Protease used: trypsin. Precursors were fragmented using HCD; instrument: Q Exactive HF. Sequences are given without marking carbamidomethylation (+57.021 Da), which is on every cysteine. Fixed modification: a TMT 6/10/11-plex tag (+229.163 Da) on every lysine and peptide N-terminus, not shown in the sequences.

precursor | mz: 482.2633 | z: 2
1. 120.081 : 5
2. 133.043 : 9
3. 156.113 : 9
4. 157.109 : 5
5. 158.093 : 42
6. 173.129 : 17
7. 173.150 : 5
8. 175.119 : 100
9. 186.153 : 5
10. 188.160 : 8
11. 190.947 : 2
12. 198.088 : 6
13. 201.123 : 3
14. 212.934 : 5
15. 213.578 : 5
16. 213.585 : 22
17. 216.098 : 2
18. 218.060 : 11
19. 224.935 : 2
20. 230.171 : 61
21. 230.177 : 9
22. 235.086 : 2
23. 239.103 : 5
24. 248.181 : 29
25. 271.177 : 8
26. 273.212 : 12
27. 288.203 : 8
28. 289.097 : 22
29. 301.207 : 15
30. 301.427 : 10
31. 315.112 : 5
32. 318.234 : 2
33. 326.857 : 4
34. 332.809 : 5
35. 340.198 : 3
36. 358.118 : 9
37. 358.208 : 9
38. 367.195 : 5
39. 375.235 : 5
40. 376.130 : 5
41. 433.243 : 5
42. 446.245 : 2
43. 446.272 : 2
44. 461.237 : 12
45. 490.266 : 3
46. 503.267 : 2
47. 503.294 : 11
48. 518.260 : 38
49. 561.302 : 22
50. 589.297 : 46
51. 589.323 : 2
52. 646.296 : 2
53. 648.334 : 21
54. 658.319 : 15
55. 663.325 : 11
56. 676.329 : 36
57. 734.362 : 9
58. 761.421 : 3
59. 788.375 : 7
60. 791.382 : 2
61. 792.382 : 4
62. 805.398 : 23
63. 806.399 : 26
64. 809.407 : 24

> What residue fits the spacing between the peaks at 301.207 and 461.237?
Delta = 160.030; match: cysteine (C) with carbamidomethylation (residue mass 160.031).

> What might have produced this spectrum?
ACGASLR
Confidence in the match: 0.90

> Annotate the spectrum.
{"imm. C(cam)": 133.043, "y1-H2O": 157.109, "y1-NH3": 158.093, "internal SL-CO": 173.129, "y1": 175.119, "internal GAS-H2O": 198.088, "internal SL": 201.123, "internal GAS": 216.098, "internal CG": 218.060, "whole tag": 230.171, "y2-NH3": 271.177, "a1": 273.212, "y2": 288.203, "internal CGA": 289.097, "b1": 301.207, "y3-NH3": 358.208, "y3": 375.235, "internal CGAS": 376.130, "a2": 433.243, "y4": 446.272, "b2": 461.237, "a3": 490.266, "y5": 503.294, "b3": 518.260, "a4": 561.302, "b4": 589.297, "y6-NH3": 646.296, "a5": 648.334, "b5-H2O": 658.319, "y6": 663.325, "b5": 676.329}

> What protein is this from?
Rho guanine nucleotide exchange factor 7 (Arhgef7, Q9ES28), residues 76 to 82.

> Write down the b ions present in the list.
b1, b2, b3, b4 and b5.

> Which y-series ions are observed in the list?
y1, y2, y3, y4, y5 and y6.

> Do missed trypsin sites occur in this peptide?
It has none.